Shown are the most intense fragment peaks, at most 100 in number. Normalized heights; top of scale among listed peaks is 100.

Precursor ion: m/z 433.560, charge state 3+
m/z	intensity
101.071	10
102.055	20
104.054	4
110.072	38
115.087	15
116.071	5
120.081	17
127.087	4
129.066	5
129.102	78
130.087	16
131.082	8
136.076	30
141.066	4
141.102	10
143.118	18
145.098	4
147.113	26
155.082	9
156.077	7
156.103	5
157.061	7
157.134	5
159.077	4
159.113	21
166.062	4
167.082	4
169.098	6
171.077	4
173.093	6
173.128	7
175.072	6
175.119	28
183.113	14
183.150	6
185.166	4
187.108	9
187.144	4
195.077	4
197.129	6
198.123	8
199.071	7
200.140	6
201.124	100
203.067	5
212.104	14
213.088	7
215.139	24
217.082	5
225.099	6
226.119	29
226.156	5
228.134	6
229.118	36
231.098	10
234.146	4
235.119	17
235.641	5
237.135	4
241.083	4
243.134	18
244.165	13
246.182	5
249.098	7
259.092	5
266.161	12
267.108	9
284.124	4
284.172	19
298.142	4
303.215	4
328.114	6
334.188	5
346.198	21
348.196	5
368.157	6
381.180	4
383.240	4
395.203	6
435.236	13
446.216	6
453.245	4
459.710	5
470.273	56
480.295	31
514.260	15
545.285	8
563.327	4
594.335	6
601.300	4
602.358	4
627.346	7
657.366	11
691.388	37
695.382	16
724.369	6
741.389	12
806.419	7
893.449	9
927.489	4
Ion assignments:
| m/z | ion |
|---|---|
| 129.102 | y1-H2O |
| 110.072 | imm(H) |
| 147.113 | y1 |
| 215.139 | a2 |
| 102.055 | imm(E) |
| 284.172 | y2 |
| 243.134 | b2 |
| 130.087 | y1-NH3 |
| 514.260 | y4 |
| 266.161 | y2-H2O |
| 741.389 | y6 |
| 627.346 | y5 |
| 724.369 | y6-NH3 |
| 395.203 | y3-H2O |
| 927.489 | y8 |
Best hit: LEESVNLTEHK
Certainty: 99%
Also possible: none in contention
Elemental formula: C55H91N15O21; Observed mass: 1297.658 Da

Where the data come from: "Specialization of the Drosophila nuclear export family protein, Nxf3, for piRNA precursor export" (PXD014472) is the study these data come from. The biological material was derived from Drosophila melanogaster. The sample: strain: w1118; material: ovary; genotype: wild type (control); time: 3-5 days old; treatment: Nxf3 immunoprecipitation; extract: anti-Nxf3 immunoprecipitate, on-bead trypsin digest. Digest: trypsin. The instrument in this experiment was Q Exactive HF; ions were fragmented by HCD.